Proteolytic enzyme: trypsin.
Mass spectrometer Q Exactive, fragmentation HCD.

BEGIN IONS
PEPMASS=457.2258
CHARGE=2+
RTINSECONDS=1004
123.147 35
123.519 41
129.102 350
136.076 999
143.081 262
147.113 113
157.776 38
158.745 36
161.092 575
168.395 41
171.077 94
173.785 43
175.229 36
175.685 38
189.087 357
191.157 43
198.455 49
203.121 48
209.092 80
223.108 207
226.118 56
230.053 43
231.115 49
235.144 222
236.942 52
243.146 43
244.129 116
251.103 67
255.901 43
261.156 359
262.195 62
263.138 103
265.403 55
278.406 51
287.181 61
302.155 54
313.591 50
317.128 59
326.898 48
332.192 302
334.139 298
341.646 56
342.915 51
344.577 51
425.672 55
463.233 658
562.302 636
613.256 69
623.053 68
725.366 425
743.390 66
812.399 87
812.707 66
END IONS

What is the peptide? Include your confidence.
TSYVMANK
Certainty: 0.99

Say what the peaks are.
136.08 → immonium Y
463.23 → y4
562.30 → y5
161.09 → a2
725.37 → y6
261.16 → y2
189.09 → b2
129.10 → y1-H2O
332.19 → y3
334.14 → b3-H2O
235.14 → internal-YV-CO
223.11 → internal-SY-CO
244.13 → y2-NH3
147.11 → y1
263.14 → internal-YV
171.08 → b2-H2O
812.40 → y7
251.10 → internal-SY
317.13 → internal-MAN
302.16 → internal-VMA
231.12 → internal-VM
203.12 → internal-VM-CO
243.15 → y2-H2O

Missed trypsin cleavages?
No missed cleavages.

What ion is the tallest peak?
The ion immonium Y gives the peak at m/z 136.076; it corresponds to the immonium ion of tyrosine.

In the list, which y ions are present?
y1, y2, y3, y4, y5, y6 and y7.

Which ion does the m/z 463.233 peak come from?
mz=463.233; ion=y4; description=the last 4 residues (MANK), charge 1+